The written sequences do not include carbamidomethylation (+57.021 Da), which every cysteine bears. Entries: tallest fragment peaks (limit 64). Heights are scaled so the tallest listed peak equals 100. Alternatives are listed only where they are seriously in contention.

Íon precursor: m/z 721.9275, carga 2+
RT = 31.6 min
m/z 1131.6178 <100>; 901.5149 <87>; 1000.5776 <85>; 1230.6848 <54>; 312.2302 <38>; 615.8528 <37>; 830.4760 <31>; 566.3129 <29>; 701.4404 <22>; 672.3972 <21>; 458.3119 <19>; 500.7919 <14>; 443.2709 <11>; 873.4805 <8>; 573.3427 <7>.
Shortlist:
  VLVMVAEKDALVR (0.99)
Chemical formula: C64H115N17O18S; Theoretical neutral mass: 1441.8327 Da; Precursor error: +5.4 ppm; Bonds covered: 9 of 12; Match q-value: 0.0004; Stretches of unproven order: A10-R13
Fragment matches:
1131.6178	y10
901.5149	y8
1000.5776	y9
1230.6848	y11
312.2302	b3
615.8528	y11^2
830.4760	y7
566.3129	y10^2
701.4404	y6
672.3972	y12^2
458.3119	y4
500.7919	y9^2
443.2709	b4
573.3427	y5

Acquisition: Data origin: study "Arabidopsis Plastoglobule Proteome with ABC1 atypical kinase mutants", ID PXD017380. Species of origin: Arabidopsis thaliana. Protein digestion was performed with trypsin. The peptides were measured on Q Exactive.